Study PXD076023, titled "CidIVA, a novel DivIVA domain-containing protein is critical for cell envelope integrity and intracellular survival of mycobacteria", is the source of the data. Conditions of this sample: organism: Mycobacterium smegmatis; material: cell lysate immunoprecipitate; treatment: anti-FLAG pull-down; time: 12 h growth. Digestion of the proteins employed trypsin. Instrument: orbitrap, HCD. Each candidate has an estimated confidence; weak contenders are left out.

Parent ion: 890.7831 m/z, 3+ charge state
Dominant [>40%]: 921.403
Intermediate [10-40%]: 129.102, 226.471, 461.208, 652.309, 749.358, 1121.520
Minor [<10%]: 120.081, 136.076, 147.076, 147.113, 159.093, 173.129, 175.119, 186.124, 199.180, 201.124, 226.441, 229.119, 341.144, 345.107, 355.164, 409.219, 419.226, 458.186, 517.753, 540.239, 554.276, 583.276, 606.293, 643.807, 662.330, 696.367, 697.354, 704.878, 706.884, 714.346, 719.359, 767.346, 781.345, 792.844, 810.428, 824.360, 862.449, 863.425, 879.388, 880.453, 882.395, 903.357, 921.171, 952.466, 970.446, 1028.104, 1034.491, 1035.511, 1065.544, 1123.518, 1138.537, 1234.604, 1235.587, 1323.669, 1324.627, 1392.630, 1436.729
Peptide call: GKPSPEQLDLSNGLLSLPGDGADAYR
ID confidence: very high
PTMs: none; Chemical formula: C115H184N32O41; Backbone bonds with an ion: 14 of 25; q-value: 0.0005; Stretches of unproven order: G1-K2, P3-L8, S11-G13, G21-D23, A24-Y25
Annotation: imm(Y) 136.08; LS-CO internal 173.13; y1 175.12; b2 186.12; LS internal 201.12; LD internal 229.12; y3 409.22; b8++ 419.23; y9++ 461.21; y10++ 517.75; PEQLD internal 583.28; y6 652.31; b13++ 662.33; y7 767.35; b16-NH3++ 810.43; y8 824.36; y9 921.40; b9 952.47; y10 1034.49; b10 1065.54; y11 1121.52; y12 1234.60; b13 1323.67; b14 1436.73